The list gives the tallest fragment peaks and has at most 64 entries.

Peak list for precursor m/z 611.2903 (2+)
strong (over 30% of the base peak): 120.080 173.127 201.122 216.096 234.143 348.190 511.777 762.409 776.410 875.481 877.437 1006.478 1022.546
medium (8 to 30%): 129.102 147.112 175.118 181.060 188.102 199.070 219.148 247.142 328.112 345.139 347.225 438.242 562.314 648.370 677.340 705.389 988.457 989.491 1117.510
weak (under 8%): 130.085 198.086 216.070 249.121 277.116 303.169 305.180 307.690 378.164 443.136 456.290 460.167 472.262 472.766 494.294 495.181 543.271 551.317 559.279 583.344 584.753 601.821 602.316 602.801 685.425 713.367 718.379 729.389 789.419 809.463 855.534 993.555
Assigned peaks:
mz,ion
216.096,b2
173.127,internal LS-28
1006.478,y10
877.437,y9
762.409,y8
201.122,internal LS
120.080,imm(F)
234.143,y2
348.190,internal FLS
648.370,y6
129.102,y1-18
147.112,y1
347.225,y3
199.070,b2-17
705.389,y7
345.139,b3
1117.510,y11-17
188.102,a2
328.112,b3-17
494.294,y4
198.086,b2-18
130.085,y1-17
460.167,b4
551.317,y5
443.136,b4-17
Best candidate: SQEDGGPGFLSK
Match probability: 0.99
Mods: none; Precursor mass error: -1.1 ppm; Explained intensity: 57%; Protein: Monensin-resistant homolog 2 (mon-2, Q19338); Residues: 432-443

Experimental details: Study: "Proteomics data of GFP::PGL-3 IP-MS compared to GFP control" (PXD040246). Sample: Caenorhabditis elegans. Conditions of this sample: material: embryos; treatment: heat stress (26 °C); extract: GFP-Trap immunoprecipitation. For digestion, trypsin was used. Data were collected with HCD fragmentation on Orbitrap Exploris 480.